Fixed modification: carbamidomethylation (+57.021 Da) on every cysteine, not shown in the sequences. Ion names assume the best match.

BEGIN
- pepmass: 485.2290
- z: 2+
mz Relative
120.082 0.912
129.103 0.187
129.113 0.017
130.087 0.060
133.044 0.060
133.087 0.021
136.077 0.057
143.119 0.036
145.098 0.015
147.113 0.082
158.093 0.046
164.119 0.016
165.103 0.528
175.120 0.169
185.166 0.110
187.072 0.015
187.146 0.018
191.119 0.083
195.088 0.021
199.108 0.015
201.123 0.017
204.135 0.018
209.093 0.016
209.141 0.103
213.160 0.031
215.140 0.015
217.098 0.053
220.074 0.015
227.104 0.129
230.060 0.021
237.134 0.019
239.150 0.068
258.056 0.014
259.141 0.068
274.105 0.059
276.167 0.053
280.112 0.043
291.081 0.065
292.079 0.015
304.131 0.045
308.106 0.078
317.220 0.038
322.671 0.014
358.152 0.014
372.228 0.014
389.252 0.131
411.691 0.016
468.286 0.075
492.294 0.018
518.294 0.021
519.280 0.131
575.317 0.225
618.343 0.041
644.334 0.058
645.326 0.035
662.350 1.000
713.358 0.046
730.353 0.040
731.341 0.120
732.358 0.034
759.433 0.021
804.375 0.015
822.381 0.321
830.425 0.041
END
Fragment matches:
- y1 +R, 175.120
- y2 +T, 276.167
- y3 +I, 389.252
- y4 +E, 518.294
- y5 +G, 575.317
- y6 +S, 662.350
- y7 +C, 822.381
- y7++, 411.691
- b2 +FC, 308.106
- y1-NH3, 158.093
- y2-NH3, 259.141
- y3-NH3, 372.228
- y6-H2O, 644.334
- y6-NH3, 645.326
- y6-H2O++, 322.671
- y7-H2O, 804.375
- a2, 280.112
- internal GE, 187.072
- internal IT-CO, 187.146
- internal IT, 215.140
- internal SGE, 274.105
- imm(F), 120.082
- imm(R), 129.113
- imm(C(cam)), 133.044
Peptide: FCSGEITR, 99%
Molecular formula: C40H64N12O14S | Theoretical neutral mass: 968.4386 Da | Precursor error: +5.0 ppm | Backbone bonds with an ion: 7 of 7 | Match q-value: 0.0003 | Measured neutral mass: 968.443 Da

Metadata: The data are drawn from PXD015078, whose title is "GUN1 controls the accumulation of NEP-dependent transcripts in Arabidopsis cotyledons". Taxon: Arabidopsis thaliana. Conditions of this sample: strain: Col-0; genotype: wild type; material: seedlings (cotyledons); treatment: none (no lincomycin); time: 6 days after sowing; extract: soluble protein fraction. The enzyme used for digestion was trypsin. Measured on Q Exactive.